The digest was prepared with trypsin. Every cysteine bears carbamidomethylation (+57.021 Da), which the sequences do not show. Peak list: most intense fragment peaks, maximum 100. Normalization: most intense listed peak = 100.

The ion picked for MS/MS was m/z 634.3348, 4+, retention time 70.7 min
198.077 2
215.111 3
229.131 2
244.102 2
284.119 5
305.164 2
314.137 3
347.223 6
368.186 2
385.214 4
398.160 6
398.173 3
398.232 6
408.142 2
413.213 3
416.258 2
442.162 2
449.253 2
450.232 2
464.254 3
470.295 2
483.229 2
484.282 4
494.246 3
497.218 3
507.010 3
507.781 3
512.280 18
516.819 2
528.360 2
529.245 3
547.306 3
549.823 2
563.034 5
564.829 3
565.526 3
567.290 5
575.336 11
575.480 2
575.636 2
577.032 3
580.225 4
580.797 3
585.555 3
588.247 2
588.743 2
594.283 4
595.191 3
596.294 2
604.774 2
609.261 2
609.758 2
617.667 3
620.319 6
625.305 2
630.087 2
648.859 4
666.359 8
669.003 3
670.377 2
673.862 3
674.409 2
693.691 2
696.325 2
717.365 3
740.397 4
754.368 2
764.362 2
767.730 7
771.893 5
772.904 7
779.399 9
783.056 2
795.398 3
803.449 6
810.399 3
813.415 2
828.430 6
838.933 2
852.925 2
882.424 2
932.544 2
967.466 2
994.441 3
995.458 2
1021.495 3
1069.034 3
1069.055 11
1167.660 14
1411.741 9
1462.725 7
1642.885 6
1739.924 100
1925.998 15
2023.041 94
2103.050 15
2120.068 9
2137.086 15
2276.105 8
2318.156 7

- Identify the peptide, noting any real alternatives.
  VVAQNPGEPEFHQAVKEVLDSLK
Probability correct: 99%
Alternatives: none in contention

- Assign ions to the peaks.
  347.223 y(3) | 398.232 b(4) | 413.213 internal VAQN | 470.295 internal KEVL | 512.280 b(5) | 575.336 y(5) | 630.087 precursor-NH3++++ | 666.359 b(7) | 674.409 y(6) | 779.399 y(21)+++ | 795.398 b(8) | 803.449 y(7) | 813.415 y(14)-NH3++ | 1021.495 b(10) | 1069.055 y(19)++ | 1642.885 y(14) | 1739.924 y(15) | 1925.998 y(17) | 2023.041 y(18) | 2120.068 y(19)-NH3 | 2137.086 y(19) | 2318.156 y(21)-H2O